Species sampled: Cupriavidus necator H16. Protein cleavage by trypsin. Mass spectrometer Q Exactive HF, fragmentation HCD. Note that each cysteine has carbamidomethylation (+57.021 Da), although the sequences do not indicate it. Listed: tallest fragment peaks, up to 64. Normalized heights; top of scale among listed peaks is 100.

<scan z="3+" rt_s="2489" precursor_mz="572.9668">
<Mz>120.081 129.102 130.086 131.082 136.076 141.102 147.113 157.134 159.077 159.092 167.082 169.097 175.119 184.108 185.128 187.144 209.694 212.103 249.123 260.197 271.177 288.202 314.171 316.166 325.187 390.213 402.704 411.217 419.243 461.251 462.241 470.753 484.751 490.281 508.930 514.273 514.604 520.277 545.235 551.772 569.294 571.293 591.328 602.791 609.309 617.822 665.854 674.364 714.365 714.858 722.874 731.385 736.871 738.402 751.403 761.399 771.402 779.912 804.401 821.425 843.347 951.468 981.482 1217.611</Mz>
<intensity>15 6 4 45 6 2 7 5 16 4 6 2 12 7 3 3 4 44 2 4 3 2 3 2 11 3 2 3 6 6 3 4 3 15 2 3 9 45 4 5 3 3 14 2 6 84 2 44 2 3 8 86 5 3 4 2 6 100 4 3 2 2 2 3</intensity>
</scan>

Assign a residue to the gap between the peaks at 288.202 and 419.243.
It works out to 131.041, which fits methionine (M) (residue mass 131.040).

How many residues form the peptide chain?
It has 15 residues.

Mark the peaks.
| m/z | ion |
|---|---|
| 175.119 | y1 |
| 288.202 | y2 |
| 419.243 | y3 |
| 490.281 | y4 |
| 591.328 | y5 |
| 738.402 | y6 |
| 981.482 | y8 |
| 569.294 | y9 2+ |
| 617.822 | y10 2+ |
| 674.364 | y11 2+ |
| 731.385 | y12 2+ |
| 779.912 | y13 2+ |
| 520.277 | y13 3+ |
| 159.077 | b2 |
| 271.177 | y2-NH3 |
| 1217.611 | y10-NH3 |
| 609.309 | y10-NH3 2+ |
| 665.854 | y11-NH3 2+ |
| 722.874 | y12-NH3 2+ |
| 771.402 | y13-NH3 2+ |
| 131.082 | a2 |
| 141.102 | int AP-CO |
| 169.097 | int AP |
| 184.108 | int PN-CO |
| 212.103 | int PN |
| 249.123 | int FT |
| 316.166 | int AML |
| 325.187 | int PNL |
| 120.081 | immonium F |

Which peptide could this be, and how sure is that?
SAPNLPRENFTAMLR [0.99]